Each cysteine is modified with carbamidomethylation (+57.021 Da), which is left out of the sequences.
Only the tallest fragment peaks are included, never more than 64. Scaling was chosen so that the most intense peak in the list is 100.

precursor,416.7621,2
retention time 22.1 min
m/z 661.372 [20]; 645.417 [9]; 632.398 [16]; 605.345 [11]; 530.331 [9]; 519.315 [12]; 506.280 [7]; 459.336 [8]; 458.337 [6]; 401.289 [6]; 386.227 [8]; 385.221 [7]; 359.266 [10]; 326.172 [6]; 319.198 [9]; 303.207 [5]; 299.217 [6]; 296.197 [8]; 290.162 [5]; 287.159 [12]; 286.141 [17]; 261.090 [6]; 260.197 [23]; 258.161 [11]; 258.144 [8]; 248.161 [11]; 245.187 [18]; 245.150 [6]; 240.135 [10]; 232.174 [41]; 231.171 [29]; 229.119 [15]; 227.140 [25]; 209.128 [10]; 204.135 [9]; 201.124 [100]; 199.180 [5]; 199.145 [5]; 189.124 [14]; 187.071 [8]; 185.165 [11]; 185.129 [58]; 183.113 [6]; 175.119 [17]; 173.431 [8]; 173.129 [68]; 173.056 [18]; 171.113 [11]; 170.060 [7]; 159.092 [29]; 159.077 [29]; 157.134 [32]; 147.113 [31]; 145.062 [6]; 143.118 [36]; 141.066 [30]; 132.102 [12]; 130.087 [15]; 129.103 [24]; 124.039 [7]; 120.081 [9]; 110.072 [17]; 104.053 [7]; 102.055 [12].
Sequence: SLLSLATK
Certainty: very strong, 98%
Modifications: none; Elemental formula: C37H69N9O12; Matched intensity: 28%; Bonds covered: 5 of 7; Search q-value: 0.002; Precursor neutral mass: 831.510 Da; Cleavage: one end was not made by the enzyme; Order taken from the database: S1-L2, S4-L5
Annotated peaks:
* 147.113 = y1
* 248.161 = y2
* 319.198 = y3
* 519.315 = y5
* 632.398 = y6
* 201.124 = b2
* 129.103 = y1-H2O
* 130.087 = y1-NH3
* 183.113 = b2-H2O
* 296.197 = b3-H2O
* 173.129 = a2

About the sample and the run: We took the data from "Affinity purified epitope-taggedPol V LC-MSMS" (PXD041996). Organism: Arabidopsis thaliana. Sample details: strain: T87 cell line; material: cultured cells; genotype: stably expressing 3xFLAG-10xHis-NRPE1 and GFP; extract: anti-FLAG affinity purified Pol V complex; medium: JPL3 medium. enzyme=trypsin. Instrument = Q Exactive; fragmentation = HCD.